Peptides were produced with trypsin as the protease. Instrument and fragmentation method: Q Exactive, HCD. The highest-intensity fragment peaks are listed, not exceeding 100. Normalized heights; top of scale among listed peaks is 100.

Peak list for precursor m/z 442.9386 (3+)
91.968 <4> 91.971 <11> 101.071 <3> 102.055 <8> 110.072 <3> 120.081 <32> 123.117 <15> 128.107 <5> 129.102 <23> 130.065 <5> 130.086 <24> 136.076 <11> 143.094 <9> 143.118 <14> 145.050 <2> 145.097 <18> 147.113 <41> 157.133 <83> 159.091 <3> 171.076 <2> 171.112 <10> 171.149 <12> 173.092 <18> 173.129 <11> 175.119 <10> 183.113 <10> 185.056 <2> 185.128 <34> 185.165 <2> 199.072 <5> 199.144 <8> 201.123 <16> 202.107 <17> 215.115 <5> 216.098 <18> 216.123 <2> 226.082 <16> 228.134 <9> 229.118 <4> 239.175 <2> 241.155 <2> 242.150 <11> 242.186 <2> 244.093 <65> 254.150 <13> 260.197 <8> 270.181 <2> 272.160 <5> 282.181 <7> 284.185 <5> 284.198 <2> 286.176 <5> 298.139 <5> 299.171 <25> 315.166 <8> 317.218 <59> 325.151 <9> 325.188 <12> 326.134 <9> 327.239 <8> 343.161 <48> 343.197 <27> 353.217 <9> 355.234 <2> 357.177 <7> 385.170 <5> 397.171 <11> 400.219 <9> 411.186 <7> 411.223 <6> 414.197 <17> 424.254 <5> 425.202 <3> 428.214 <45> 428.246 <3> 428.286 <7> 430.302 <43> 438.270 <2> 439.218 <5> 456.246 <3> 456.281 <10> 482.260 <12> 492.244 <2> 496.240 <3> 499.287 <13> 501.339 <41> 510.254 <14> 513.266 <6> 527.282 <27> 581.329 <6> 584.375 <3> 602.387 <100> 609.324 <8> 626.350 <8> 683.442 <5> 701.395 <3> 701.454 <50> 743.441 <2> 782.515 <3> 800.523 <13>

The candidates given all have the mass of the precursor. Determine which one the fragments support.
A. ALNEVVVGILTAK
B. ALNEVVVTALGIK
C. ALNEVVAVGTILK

The answer is B.

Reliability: almost certain
Peak annotations: 602.387 = y6, 157.133 = a2, 244.093 = internal-NE, 317.218 = y3, 701.454 = y7, 343.161 = internal-NEV, 428.214 = b4, 430.302 = y4, 501.339 = y5, 147.113 = y1, 185.128 = b2, 527.282 = b5, 343.197 = internal-TALG, 299.171 = b3, 130.086 = y1-NH3, 129.102 = y1-H2O, 216.098 = internal-NE-CO, 145.097 = internal-TA-CO, 173.092 = internal-TA, 201.123 = internal-VT, 226.082 = internal-NE-H2O, 510.254 = b5-NH3, 143.118 = internal-LG-CO, 254.150 = internal-VTA-H2O, 800.523 = y8, 499.287 = a5, 171.149 = internal-VV-CO, 242.150 = internal-ALG, 173.129 = internal-VT-CO, 171.112 = internal-LG, 183.113 = internal-VT-H2O, 228.134 = internal-LN, 325.151 = internal-NEV-H2O, 400.219 = a4, 102.055 = imm E, 626.350 = b6, 609.324 = b6-NH3, 260.197 = y2, 199.144 = internal-VV, 411.186 = b4-NH3, 357.177 = internal-LNE, 286.176 = internal-TAL, 683.442 = y7-H2O, 272.160 = internal-VTA, 229.118 = internal-EV, 456.246 = internal-LNEV, 782.515 = y8-H2O, 584.375 = y6-H2O, 355.234 = internal-ALGI, 284.198 = internal-LGI, 242.186 = y2-H2O